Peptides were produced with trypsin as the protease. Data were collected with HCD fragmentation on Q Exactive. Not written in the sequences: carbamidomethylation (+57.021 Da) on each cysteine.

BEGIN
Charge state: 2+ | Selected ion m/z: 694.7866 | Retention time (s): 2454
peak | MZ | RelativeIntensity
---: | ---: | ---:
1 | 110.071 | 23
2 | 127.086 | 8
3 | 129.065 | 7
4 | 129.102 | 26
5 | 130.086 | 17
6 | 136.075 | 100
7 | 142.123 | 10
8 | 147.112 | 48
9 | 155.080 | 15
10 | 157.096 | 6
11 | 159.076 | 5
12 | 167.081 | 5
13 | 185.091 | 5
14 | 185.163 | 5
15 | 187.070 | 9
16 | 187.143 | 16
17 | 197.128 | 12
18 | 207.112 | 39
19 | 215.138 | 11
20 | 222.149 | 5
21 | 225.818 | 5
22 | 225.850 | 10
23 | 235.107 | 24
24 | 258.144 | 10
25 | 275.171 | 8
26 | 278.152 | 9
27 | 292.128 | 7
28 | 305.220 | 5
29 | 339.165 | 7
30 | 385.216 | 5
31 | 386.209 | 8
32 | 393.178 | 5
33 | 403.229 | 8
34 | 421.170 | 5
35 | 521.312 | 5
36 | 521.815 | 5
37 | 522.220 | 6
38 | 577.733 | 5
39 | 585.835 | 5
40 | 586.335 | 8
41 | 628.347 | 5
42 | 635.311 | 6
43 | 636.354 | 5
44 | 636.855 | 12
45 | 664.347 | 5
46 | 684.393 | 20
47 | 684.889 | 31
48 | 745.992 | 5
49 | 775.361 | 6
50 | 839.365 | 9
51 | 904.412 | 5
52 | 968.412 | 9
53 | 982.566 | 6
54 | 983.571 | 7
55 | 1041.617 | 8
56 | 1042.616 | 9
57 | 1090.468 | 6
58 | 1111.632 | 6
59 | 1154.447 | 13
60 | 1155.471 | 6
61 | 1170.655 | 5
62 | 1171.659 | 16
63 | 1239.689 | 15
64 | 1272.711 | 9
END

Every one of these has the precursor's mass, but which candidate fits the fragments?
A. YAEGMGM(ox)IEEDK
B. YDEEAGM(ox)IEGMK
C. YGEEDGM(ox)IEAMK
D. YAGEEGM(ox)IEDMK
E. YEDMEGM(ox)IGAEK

D
How many b and y ions match? 5 for A, 2 for B, 2 for C, 11 for D and 1 for E.

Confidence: confident, 99%
Annotation: 136.075 immonium Y | 147.112 y_1 | 207.112 a_2 | 129.102 y_1-H2O | 235.107 b_2 | 130.086 y_1-NH3 | 839.365 y_7 | 968.412 y_8 | 278.152 y_2 | 292.128 b_3 | 522.220 y_4 | 1090.468 y_10-CH4SO | 635.311 y_5 | 775.361 y_7-CH4SO | 393.178 y_3 | 421.170 b_4 | 577.733 y_10 2+